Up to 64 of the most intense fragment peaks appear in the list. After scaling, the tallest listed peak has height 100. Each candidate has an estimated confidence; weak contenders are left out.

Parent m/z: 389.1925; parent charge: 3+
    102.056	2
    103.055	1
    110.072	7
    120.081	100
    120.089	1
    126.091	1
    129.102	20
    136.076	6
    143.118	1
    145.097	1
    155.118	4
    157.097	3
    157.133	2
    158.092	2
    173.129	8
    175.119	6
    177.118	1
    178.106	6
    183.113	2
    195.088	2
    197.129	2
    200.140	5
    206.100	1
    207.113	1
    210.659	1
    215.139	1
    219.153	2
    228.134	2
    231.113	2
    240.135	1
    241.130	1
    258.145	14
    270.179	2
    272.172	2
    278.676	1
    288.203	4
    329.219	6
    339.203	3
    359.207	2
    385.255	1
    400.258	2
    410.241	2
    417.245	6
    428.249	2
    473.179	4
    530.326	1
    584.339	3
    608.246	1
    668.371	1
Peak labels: 175.119 [y_1 +R], 288.203 [y_2 +I], 417.245 [y_3 +E], 530.326 [y_4 +I], 195.088 [b_2 +HG], 473.179 [b_4 +YD], 158.092 [y_1-NH3], 102.056 [E immonium], 110.072 [H immonium], 136.076 [Y immonium]
Possible identities:
  HGYDYIEIR (prob. 0.90)
Chemical formula: C53H76N14O16
Theoretical neutral mass: 1164.5564 Da
Error: -0.6 ppm
Matched intensity: 15%
Cleavages seen: 6 of 8
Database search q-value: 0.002
From protein: Inosose isomerase (iolI, P42419)
Taxon: Bacillus subtilis
Neutral mass: 1164.556 Da

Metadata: Material from Bacillus subtilis subsp. subtilis str. 168 was analysed. Conditions of this sample: strain: 168. Proteolysis: trypsin. MS instrument: Q Exactive.